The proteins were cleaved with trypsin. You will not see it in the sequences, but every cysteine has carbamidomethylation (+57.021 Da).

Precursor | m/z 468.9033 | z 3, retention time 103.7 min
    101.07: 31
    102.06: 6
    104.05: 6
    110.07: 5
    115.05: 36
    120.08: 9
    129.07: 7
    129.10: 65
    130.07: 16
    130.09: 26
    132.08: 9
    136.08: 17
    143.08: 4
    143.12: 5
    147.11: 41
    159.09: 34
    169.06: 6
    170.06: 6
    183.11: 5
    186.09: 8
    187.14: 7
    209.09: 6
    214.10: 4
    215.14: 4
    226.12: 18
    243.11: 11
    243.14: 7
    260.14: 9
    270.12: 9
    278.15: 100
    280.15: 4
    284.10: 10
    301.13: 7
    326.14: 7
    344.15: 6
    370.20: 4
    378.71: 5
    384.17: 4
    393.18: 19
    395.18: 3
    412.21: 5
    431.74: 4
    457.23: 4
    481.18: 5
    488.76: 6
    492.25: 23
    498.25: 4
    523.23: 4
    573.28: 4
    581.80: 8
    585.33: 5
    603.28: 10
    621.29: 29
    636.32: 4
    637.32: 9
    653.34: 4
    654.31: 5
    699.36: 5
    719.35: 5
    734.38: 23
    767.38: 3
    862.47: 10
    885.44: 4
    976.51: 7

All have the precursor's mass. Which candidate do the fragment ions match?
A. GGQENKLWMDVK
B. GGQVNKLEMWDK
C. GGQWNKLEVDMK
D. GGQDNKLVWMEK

Chosen: C (GGQWNKLEVDMK).

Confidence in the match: firm
Peak labels:
  147.11 y1 +K
  278.15 y2 +M
  393.18 y3 +D
  492.25 y4 +V
  621.29 y5 +E
  734.38 y6 +L
  862.47 y7 +K
  431.74 y7++
  976.51 y8 +N
  488.76 y8++
  581.80 y9++ +W
  115.05 b2 +GG
  243.11 b3 +Q
  457.23 b8++
  129.10 y1-H2O
  130.09 y1-NH3
  260.14 y2-H2O
  603.28 y5-H2O
  573.28 y9-NH3++
  637.32 y10-NH3++
  767.38 b7-NH3
  498.25 b9-NH3++
  186.09 internal GQ
  243.14 internal NK
  301.13 internal WN
  326.14 internal EVD-H2O
  344.15 internal EVD
  101.07 immonium Q
  102.06 immonium E
  104.05 immonium M
  159.09 immonium W